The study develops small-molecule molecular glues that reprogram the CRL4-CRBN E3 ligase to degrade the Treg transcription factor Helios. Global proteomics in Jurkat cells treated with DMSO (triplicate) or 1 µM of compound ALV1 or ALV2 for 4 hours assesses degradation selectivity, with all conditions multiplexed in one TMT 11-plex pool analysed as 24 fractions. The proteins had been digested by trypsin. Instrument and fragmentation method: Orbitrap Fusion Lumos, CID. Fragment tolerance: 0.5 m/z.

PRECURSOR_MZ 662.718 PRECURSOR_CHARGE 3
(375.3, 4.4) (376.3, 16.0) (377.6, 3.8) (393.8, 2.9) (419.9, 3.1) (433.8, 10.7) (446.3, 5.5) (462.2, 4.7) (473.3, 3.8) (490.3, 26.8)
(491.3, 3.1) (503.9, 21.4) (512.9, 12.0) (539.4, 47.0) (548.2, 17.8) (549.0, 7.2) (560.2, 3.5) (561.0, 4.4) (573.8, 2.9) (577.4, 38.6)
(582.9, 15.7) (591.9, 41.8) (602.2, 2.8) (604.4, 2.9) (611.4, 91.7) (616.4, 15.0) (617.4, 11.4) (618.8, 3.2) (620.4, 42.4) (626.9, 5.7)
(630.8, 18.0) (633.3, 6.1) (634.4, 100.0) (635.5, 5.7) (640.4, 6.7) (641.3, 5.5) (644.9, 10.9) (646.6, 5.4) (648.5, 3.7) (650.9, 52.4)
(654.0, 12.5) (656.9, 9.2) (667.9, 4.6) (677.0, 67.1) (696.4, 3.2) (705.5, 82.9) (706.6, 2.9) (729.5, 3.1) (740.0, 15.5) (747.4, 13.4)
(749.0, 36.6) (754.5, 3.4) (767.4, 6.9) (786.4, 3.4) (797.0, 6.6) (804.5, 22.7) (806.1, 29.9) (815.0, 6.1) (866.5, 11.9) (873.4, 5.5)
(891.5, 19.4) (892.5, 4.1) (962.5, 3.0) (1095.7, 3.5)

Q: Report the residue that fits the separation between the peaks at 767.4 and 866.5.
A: The residue mass of valine (V) is 99.1, which matches the gap of 99.1.

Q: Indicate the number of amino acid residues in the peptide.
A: Its length is 16 residues.

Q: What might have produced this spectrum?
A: (+229.16)-SHLSLVGTASGLGSNK(+229.16) (confidence 0.99)

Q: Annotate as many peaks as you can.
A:
376.3  y1 +K(+229.16)
490.3  y2 +N
577.4  y3 +S
634.4  y4 +G
747.4  y5 +L
804.5  y6 +G
891.5  y7 +S
962.5  y8 +A
561.0  y10^2+ +GT
767.4  b5
866.5  b6 +V
433.8  b6^2+
462.2  b7^2+ +G
512.9  b8^2+ +T
1095.7  b9 +A
548.2  b9^2+
591.9  b10^2+ +S
620.4  b11^2+ +G
677.0  b12^2+ +L
705.5  b13^2+ +G
749.0  b14^2+ +S
806.1  b15^2+ +N
616.4  y4-H2O
729.5  y5-H2O
786.4  y6-H2O
873.4  y7-H2O
503.9  b8-H2O^2+
582.9  b10-H2O^2+
611.4  b11-H2O^2+
740.0  b14-H2O^2+
539.4  a3 or b9-H2O^2+
656.9  precursor-H2O^3+
491.3  y2 isotope
635.5  y4 isotope
892.5  y7 isotope

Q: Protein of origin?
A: Ataxin-7-like protein 3 (ATXN7L3, Q14CW9), residues 313 to 328.

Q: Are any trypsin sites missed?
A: Missed sites: 0.

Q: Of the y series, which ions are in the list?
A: y1, y2, y3, y4, y5, y6, y7, y8 and y10.